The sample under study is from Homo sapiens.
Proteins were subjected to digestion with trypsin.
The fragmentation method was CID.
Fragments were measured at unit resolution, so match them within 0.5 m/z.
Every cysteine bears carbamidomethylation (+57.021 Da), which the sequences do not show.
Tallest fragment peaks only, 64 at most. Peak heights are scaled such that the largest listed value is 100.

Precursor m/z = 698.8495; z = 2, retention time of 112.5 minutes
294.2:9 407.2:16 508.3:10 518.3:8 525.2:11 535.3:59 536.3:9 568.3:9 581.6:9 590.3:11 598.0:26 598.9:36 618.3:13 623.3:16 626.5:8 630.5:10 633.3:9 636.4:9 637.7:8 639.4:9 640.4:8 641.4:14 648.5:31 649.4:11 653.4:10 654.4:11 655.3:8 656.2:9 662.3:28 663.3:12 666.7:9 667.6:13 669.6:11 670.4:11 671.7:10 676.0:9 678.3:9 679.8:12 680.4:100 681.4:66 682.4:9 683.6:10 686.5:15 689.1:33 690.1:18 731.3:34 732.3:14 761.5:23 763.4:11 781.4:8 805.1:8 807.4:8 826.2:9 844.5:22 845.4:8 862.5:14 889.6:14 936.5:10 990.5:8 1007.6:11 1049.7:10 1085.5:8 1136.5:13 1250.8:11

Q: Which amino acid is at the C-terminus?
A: Lysine (K).

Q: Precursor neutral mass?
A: Take the m/z, subtract 1.00728, multiply what remains by 2, and you get 1395.684 Da.

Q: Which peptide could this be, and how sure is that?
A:
1. EAFCQLLQLM(+15.99)K (high)

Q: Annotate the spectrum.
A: 294.2 y2, 407.2 y3, 535.3 y4, 648.5 y5, 761.5 y6, 889.6 y7, 1049.7 y8, 598.9 y9 2+, 508.3 b4, 636.4 b5, 862.5 b7, 990.5 b8, 518.3 y4-NH3, 618.3 b5-H2O, 731.3 b6-H2O, 844.5 b7-H2O, 1085.5 b9-H2O, 536.3 y4 M+1, 649.4 y5 M+1